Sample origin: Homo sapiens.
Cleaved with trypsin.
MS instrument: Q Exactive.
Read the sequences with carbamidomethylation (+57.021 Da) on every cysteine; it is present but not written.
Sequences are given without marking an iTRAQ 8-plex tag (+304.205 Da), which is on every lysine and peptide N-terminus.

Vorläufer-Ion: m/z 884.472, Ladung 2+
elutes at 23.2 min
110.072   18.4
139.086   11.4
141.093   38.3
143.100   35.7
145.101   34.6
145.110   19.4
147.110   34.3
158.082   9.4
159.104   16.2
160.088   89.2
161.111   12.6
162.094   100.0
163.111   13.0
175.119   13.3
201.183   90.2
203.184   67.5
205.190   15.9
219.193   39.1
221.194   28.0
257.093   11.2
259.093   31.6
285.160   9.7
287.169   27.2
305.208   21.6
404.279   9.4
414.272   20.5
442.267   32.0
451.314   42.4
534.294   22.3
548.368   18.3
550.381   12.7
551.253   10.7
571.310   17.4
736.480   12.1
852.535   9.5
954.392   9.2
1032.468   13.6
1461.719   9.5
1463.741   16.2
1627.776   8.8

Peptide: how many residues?
10 residues in total.

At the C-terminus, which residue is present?
Lysine (K).

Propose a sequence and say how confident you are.
HESQMDSVVK, 99%

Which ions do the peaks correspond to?
110.072 -> H immonium | 305.208 -> tag ion | 414.272 -> a_1 | 442.267 -> b_1 | 451.314 -> y_1 | 550.381 -> y_2 | 571.310 -> b_2 | 736.480 -> y_4 | 1032.468 -> b_6

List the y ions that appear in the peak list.
y1, y2 and y4.

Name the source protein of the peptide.
Receptor expression-enhancing protein 5 (REEP5, Q00765), residues 148 to 157.

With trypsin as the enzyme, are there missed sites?
No.